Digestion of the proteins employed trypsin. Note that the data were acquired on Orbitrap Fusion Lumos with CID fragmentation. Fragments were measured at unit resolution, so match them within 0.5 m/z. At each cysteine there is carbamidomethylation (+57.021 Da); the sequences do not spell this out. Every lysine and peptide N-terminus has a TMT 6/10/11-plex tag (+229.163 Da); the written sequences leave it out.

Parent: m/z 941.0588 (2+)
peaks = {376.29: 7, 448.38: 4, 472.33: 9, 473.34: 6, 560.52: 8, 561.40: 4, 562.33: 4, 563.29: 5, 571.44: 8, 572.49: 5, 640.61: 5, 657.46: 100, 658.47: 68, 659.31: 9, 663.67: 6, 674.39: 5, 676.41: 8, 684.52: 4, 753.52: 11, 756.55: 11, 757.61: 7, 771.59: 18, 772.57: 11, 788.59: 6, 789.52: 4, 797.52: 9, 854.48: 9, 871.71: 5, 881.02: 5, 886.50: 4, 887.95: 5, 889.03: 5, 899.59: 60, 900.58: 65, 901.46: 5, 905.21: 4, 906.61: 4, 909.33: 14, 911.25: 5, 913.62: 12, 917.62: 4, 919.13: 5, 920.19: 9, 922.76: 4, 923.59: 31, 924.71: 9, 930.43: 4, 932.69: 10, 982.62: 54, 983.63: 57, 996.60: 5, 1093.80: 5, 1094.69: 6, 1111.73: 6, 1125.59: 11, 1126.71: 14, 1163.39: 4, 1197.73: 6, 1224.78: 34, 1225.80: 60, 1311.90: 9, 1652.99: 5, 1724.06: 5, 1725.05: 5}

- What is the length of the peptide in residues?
  A total of 13 residues.

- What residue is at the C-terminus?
  Lysine, i.e. K.

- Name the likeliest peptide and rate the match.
  #1 IEVSLQPEVPPSK | very strong, 99%

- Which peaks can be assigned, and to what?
  376.29: y1, 472.33: b2, 560.52: y3, 571.44: b3, 657.46: y4, 753.52: b5-H2O, 756.55: y5, 771.59: b5, 772.57: b5 13C, 899.59: b6, 982.62: y7, 996.60: b7, 1093.80: y8-NH3, 1125.59: b8, 1224.78: b9